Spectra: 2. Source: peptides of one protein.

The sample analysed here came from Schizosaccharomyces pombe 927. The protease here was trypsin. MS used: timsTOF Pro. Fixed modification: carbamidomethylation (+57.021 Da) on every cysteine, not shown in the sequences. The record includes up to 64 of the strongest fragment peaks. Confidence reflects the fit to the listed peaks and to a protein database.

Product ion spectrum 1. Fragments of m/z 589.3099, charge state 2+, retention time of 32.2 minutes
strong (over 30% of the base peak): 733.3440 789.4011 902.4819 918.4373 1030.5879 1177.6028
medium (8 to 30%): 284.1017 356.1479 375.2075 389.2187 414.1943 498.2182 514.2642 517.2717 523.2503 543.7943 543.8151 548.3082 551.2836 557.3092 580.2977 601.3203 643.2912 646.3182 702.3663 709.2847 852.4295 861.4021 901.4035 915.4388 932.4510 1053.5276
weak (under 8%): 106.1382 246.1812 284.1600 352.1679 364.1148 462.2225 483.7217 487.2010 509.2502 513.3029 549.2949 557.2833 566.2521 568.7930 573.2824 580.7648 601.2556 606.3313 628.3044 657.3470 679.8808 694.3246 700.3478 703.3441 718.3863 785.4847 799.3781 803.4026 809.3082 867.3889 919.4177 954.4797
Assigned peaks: {"y2": 246.1812, "y5": 601.3203, "y6": 702.3663, "y7": 789.4011, "y8": 902.4819, "y9": 1030.5879, "b3": 389.2187, "b7": 803.4026, "b8": 932.4510, "b5-64": 513.3029, "precursor-64^2": 557.3092, "precursor-18^2": 580.2977, "int(PEE)": 356.1479}
Rank 1: M(+15.99)KLSTPEEVK (99%)

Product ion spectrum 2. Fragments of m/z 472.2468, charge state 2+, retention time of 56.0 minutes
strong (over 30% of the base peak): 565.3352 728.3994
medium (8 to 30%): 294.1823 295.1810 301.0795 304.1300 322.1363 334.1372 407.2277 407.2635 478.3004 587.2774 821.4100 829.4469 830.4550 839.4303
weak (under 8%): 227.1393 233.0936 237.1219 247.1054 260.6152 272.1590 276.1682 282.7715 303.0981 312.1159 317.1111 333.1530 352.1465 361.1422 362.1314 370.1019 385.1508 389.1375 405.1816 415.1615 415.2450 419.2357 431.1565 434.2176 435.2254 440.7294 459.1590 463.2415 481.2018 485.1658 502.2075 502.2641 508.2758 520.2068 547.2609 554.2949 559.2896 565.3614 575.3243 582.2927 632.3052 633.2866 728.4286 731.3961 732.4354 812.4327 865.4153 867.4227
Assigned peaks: {"y2": 294.1823, "y3": 407.2635, "y4": 478.3004, "y5": 565.3352, "y6": 728.3994, "y7": 829.4469, "b3-17": 362.1314, "b5-17": 520.2068, "b6-18": 632.3052, "b6-17": 633.2866, "precursor-18^2": 463.2415, "int(SAL)": 272.1590, "int(YSAL)": 435.2254}
Rank 1: NTYSALFK (99%)

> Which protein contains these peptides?
Respiratory supercomplex factor 2 homolog C1565.01 (rcf2, Q9P3B2).

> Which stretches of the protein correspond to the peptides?
MKLSTPEEVK (1-10), NTYSALFK (15-22).

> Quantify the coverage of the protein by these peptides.
18 of 242 residues, which is 7%.